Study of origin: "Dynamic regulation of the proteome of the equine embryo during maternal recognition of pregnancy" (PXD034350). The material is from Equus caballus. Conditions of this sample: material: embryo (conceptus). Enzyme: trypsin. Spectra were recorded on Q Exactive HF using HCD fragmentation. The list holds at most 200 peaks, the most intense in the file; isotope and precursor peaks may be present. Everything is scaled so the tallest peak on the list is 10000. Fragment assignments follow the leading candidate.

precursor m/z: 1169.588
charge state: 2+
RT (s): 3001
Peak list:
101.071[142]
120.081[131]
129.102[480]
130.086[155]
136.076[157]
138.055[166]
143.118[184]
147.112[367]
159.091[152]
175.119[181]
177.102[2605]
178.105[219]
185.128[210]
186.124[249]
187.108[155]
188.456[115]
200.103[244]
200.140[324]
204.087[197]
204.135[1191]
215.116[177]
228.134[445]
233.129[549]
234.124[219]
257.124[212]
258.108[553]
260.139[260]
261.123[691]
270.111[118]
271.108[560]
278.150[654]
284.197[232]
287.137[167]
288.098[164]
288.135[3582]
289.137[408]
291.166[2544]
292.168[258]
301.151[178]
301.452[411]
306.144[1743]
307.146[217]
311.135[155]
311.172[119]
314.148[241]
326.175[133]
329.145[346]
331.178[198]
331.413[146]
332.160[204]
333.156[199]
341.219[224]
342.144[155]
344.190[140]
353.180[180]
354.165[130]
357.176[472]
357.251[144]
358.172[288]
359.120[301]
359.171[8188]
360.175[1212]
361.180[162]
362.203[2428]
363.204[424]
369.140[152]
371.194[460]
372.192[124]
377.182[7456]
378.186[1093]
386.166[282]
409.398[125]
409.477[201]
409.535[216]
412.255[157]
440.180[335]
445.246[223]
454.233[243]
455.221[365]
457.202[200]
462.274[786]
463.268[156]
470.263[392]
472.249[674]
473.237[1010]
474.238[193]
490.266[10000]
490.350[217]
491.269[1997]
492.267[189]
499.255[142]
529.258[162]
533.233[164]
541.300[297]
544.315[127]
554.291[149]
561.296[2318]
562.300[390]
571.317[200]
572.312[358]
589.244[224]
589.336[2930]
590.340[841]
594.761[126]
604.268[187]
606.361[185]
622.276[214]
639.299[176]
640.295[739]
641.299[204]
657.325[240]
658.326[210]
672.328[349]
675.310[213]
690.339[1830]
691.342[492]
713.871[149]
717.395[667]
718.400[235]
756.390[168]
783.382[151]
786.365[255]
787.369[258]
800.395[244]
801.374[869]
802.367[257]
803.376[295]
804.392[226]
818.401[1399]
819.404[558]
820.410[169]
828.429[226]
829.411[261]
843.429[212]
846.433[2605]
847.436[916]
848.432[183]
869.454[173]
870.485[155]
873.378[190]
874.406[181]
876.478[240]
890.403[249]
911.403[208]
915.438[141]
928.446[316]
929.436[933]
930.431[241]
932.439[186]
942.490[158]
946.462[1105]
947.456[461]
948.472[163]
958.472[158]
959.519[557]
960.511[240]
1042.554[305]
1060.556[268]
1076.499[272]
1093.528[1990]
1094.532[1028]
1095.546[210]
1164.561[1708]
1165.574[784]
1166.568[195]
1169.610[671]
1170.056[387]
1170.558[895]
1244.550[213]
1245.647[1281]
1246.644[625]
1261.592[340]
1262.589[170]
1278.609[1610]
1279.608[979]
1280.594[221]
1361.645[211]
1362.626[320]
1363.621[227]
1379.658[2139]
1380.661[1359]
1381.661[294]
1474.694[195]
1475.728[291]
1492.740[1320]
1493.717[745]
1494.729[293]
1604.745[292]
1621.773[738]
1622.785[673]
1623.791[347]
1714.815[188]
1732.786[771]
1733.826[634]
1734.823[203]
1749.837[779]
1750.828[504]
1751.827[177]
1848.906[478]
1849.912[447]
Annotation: 147.11 = y1, 204.14 = y2, 291.17 = y3, 362.20 = y4, 561.30 = y6, 690.34 = y7, 818.40 = y8, 946.46 = y9, 1093.53 = y10, 1164.56 = y11, 1278.61 = y12, 1379.66 = y13, 1492.74 = y14, 1621.77 = y15, 1749.84 = y16, 306.14 = b2, 377.18 = b3, 490.27 = b4, 589.34 = b5, 717.40 = b6, 846.43 = b7, 959.52 = b8, 1060.56 = b9, 1245.65 = b11, 1848.91 = b16, 129.10 = y1-H2O, 130.09 = y1-NH3, 186.12 = y2-H2O, 187.11 = y2-NH3, 344.19 = y4-H2O, 473.24 = y5-NH3, 672.33 = y7-H2O, 800.40 = y8-H2O, 801.37 = y8-NH3, 928.45 = y9-H2O, 929.44 = y9-NH3, 1076.50 = y10-NH3, 1261.59 = y12-NH3, 1361.65 = y13-H2O, 1362.63 = y13-NH3, 1475.73 = y14-NH3, 1604.75 = y15-NH3, 288.14 = b2-H2O, 359.17 = b3-H2O, 472.25 = b4-H2O, 571.32 = b5-H2O, 828.43 = b7-H2O, 829.41 = b7-NH3, 942.49 = b8-NH3, 1042.55 = b9-H2O, 177.10 = a1, 278.15 = a2, 462.27 = a4, 185.13 = internal AL, 200.10 = internal AQ, 200.14 = internal VQ-CO, 228.13 = internal VQ, 257.12 = internal QQ, 258.11 = internal QE, 284.20 = internal ALV, 287.14 = internal TNA, 311.14 = internal QEA-H2O, 329.15 = internal QEA, 333.16 = internal NAF, 341.22 = internal LVQ, 353.18 = internal QEL-H2O, 357.18 = internal VQE, 358.17 = internal AQAS, 371.19 = internal QEL, 386.17 = internal QQE, 412.26 = internal ALVQ, 457.20 = internal QQEA, 470.26 = internal LVQE, 533.23 = internal FQQE, 101.07 = Q immonium, 120.08 = F immonium, 178.11 = a1 M+1, 289.14 = b2-H2O M+1, 292.17 = y3 M+1, 307.15 = b2 M+1, 360.18 = b3-H2O M+1, 361.18 = b3-H2O M+2, 363.20 = y4 M+1, 378.19 = b3 M+1, 474.24 = y5-NH3 M+1, 491.27 = b4 M+1, 492.27 = b4 M+2, 562.30 = y6 M+1, 590.34 = b5 M+1, 691.34 = y7 M+1, 718.40 = b6 M+1, 819.40 = y8 M+1, 820.41 = y8 M+2, 847.44 = b7 M+1, 848.43 = b7 M+2, 1094.53 = y10 M+1, 1165.57 = y11 M+1, 1166.57 = y11 M+2, 1246.64 = b11 M+1, 1262.59 = y12-NH3 M+1, 1279.61 = y12 M+1, 1363.62 = y13-NH3 M+1, 1380.66 = y13 M+1, 1381.66 = y13 M+2, 1622.79 = y15 M+1, 1623.79 = y15 M+2, 1750.83 = y16 M+1, 1751.83 = y16 M+2, 1849.91 = b16 M+1
First choice: [+57.0215]-FTALVQELTNAFQQEAQASGK - favoured, 70%; or something else - outside chance, 30%
Observed mass: 2337.161 Da